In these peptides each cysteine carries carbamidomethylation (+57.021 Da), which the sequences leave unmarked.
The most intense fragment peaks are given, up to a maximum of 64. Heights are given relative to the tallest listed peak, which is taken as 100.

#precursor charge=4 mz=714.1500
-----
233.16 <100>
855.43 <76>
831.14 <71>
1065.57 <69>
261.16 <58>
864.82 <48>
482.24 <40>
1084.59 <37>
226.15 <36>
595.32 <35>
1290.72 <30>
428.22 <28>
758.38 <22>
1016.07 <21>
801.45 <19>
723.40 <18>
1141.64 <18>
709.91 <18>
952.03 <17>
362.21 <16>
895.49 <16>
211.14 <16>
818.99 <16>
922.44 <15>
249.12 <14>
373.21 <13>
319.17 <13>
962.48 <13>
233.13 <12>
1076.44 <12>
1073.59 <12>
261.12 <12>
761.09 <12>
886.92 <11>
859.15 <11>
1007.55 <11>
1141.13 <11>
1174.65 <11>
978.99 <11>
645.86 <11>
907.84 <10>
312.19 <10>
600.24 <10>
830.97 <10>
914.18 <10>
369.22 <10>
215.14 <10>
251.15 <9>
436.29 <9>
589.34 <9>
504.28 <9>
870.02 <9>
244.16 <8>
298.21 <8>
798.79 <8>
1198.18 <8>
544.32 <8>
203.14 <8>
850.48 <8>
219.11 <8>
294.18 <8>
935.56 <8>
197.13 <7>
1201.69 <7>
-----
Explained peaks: 211.14 is int PL, 226.15 is int KP, 233.13 is int PY-CO, 233.16 is a2, 249.12 is int FT, 251.15 is int LH, 261.12 is int PY, 261.16 is b2, 294.18 is int TPL-H2O, 312.19 is int TPL, 319.17 is y3, 362.21 is b3, 428.22 is y7^2, 436.29 is int PKPI, 482.24 is y4, 589.34 is int PLLHQ, 595.32 is y5, 645.86 is y11^2, 709.91 is y12^2, 723.40 is y18^3, 758.38 is y6, 761.09 is y19^3, 798.79 is y20^3, 830.97 is y14^2, 831.14 is y21^3, 855.43 is y7, 864.82 is y22^3, 895.49 is y15^2, 952.03 is y16^2, 1007.55 is y17-NH3^2, 1016.07 is y17^2, 1065.57 is y9, 1084.59 is y18^2, 1141.13 is y19^2, 1141.64 is y19^2 iso1, 1174.65 is b10-H2O, 1290.72 is y11
Candidates, best first: {"IFTPLLHQIELEKPKPIPYIYGSR selected as M+1": "strong", "IFTPLLHQ(+0.98)IELEKPKPIPYIYGSR": "very weak"}
Deamidation and a 13C precursor both add about 1 Da.
Chemical formula: C137H214N32O34
Share of listed intensity explained: 77%
Bonds covered: 17 of 23
Protein: Glucose-6-phosphate 1-dehydrogenase (G6PD, P11413)
Location: 464-487
Organism: Homo sapiens
Measured neutral mass: 2852.571 Da (M+1 peak)

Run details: The sample derives from Homo sapiens. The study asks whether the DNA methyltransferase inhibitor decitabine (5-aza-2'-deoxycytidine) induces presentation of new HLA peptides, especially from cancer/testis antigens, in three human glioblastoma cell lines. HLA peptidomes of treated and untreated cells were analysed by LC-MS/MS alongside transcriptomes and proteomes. The sample: material: glioblastoma cell line cells. Fragmentation technique: HCD.